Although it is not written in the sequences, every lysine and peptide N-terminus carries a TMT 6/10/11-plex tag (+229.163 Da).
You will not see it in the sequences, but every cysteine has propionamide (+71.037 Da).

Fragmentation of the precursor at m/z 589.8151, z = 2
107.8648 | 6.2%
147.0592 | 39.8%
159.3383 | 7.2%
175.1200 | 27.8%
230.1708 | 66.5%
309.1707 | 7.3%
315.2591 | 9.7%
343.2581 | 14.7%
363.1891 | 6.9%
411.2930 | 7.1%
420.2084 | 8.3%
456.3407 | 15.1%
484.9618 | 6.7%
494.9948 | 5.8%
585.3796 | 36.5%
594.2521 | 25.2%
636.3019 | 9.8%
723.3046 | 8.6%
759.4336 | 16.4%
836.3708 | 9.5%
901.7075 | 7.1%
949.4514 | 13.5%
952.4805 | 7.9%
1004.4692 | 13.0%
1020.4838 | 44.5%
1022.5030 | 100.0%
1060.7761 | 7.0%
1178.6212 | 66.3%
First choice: LLECCAR
How sure: 98%
Modified residues: only the fixed ones
Theoretical neutral mass: 1177.6150 Da
Matched intensity: 40%
Cleavages seen: 5 of 6
From protein: Myelin proteolipid protein (Plp1, P60202)
Observed mass: 1177.616 Da
Peptide ends: one end was not made by the enzyme
Residues the ladder does not order: C5-A6
Peak identities: 175.1200 = y(1), 420.2084 = y(3), 594.2521 = y(4), 723.3046 = y(5), 836.3708 = y(6), 343.2581 = b(1), 456.3407 = b(2), 585.3796 = b(3), 759.4336 = b(4), 315.2591 = a(1), 230.1708 = cleaved tag

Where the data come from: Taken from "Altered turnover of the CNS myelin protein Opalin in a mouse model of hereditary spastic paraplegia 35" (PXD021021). Sample origin: Mus musculus. The study asks how loss of fatty acid 2-hydroxylase (FA2H), the cause of spastic paraplegia 35, changes the protein make-up of central nervous system myelin. Brain myelin from wild-type and FA2H knockout mice aged 6, 13 and 17 months was compared by TMT-labelled quantitative proteomics. Sample details: material: brain myelin; mixed conditions: wild type and FA2H knockout at 6, 13 and 17 months. Protease used: trypsin. Spectrometer: LTQ Orbitrap Velos. Note that fragments of known charge are reported as if singly charged.